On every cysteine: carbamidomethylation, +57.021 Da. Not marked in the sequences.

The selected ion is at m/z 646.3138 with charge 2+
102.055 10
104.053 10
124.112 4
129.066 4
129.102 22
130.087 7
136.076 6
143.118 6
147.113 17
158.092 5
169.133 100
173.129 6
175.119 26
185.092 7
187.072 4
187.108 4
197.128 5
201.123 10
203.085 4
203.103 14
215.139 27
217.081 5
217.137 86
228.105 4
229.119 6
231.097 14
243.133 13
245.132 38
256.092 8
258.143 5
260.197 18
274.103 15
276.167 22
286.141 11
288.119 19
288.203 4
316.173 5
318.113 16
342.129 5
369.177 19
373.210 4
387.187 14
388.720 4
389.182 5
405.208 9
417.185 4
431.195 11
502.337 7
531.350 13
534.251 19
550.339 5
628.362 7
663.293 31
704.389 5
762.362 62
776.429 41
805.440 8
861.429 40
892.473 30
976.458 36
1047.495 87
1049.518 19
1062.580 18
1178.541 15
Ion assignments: imm(E) (102.055); imm(M) (104.053); y1-NH3 (158.092); y1 (175.119); int(AD) (187.072); int(VE-CO) (201.123); int(MA) (203.085); a2 (217.137); int(VE) (229.119); b2 (245.132); y2 (276.167); int(ADV) (286.141); b3 (316.173); int(MAD) (318.113); y3 (405.208); b4 (431.195); y4 (534.251); y5 (663.293); y6 (762.362); y7 (861.429); y8 (976.458); y9 (1047.495); y10 (1178.541)
Proposed sequence: LMADVVEEETR - 99%
Error: +0.4 ppm
Intensity explained: 51%
Bonds covered: 10 of 10
Residues the ladder does not order: none
Apparently also in the isolation window: TEGISTSDIITR (2+, m/z 646.84): b2 (231.097); b3 (288.119); y4 (502.337); y6 (704.389); y7 (805.440); y8 (892.473); y10 (1062.580)

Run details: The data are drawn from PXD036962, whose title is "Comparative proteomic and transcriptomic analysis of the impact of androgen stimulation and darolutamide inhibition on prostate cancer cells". Organism(s): Homo sapiens. Conditions of this sample: strain: VCaP; material: prostate cancer cell line. Protease used: trypsin. Measured on Q Exactive Plus (HCD).